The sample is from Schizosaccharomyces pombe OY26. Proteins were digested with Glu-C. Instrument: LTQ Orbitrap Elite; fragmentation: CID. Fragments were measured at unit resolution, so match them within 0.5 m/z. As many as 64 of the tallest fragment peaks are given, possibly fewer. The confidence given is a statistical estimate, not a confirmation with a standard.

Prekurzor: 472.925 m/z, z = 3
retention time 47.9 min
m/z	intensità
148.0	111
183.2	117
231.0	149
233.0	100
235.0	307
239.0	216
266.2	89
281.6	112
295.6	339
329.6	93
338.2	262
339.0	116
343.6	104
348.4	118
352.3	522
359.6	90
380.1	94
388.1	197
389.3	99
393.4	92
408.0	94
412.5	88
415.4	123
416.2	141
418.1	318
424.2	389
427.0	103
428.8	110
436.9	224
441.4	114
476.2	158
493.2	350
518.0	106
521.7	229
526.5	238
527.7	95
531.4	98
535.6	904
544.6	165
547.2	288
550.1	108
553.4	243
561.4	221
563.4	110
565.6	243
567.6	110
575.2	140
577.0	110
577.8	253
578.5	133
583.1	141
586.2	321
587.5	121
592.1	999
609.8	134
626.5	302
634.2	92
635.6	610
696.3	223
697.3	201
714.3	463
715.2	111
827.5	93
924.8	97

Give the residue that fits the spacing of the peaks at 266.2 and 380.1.
It works out to 113.9, which fits asparagine (N) (residue mass 114.0).

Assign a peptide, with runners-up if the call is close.
KHNLPIQTHISE [99%]

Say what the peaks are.
592.1: b10²⁺; 535.6: b9²⁺; 635.6: b11²⁺; 352.3: b6²⁺ or a3; 714.3: y6; 424.2: b11³⁺; 493.2: b4; 295.6: b5²⁺; 586.2: y5; 235.0: y2; 626.5: b11-H2O²⁺; 416.2: b7²⁺; 148.0: y1; 715.2: y6 iso1; 380.1: b3; 827.5: y7; 266.2: b2

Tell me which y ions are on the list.
y1, y2, y5, y6 and y7.

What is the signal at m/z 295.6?
m/z 295.6 is b5²⁺: the first 5 residues (KHNLP), charge 2+.

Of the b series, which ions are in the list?
b2, b3, b4, b5, b7, b9, b10 and b11.

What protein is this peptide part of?
Probable guanine deaminase (SPCC1672.03c, O14057), residues 231 to 242.